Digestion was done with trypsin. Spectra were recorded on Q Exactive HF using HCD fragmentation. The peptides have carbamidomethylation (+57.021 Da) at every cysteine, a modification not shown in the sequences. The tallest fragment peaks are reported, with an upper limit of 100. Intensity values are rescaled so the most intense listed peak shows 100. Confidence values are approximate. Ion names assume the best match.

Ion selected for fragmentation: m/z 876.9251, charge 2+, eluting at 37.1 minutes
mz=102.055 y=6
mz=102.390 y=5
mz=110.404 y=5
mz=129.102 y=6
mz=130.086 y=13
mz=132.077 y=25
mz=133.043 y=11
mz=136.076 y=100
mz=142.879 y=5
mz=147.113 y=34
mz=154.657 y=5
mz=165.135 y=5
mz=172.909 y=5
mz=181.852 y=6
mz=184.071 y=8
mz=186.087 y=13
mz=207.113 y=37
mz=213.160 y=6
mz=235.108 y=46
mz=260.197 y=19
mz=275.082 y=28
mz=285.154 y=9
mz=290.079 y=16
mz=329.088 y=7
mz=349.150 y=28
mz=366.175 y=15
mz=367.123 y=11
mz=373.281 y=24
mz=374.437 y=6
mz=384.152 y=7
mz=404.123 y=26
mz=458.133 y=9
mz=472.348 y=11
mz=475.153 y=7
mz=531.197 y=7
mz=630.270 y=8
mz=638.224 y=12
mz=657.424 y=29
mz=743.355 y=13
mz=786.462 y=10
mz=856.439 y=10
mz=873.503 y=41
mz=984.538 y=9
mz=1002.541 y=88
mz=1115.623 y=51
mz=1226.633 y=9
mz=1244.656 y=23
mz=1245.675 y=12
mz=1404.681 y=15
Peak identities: y1 (147.113), y2 (260.197), y3 (373.281), y4 (472.348), y6 (657.424), y7 (786.462), y8 (873.503), y9 (1002.541), y10 (1115.623), y11 (1244.656), y12 (1404.681), b2 (235.108), b3 (349.150), b5 (638.224), y1-H2O (129.102), y1-NH3 (130.086), y9-H2O (984.538), a2 (207.113), int. AN (186.087), int. VL (213.160), int. NC (275.082), int. GQV (285.154), int. CE (290.079), int. NCE (404.123), Imm-E (102.055), Imm-C(cam) (133.043), Imm-Y (136.076)
Peptide: YANCEIESEGQVLIK (confidence 0.99)
Mods: only the fixed ones | Calculated mass: 1751.8400 Da | Mass error: -2.5 ppm | Share of listed intensity explained: 79% | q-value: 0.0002 | Neutral mass: 1751.836 Da | Residues the ladder does not order: Y1-A2, G10-Q11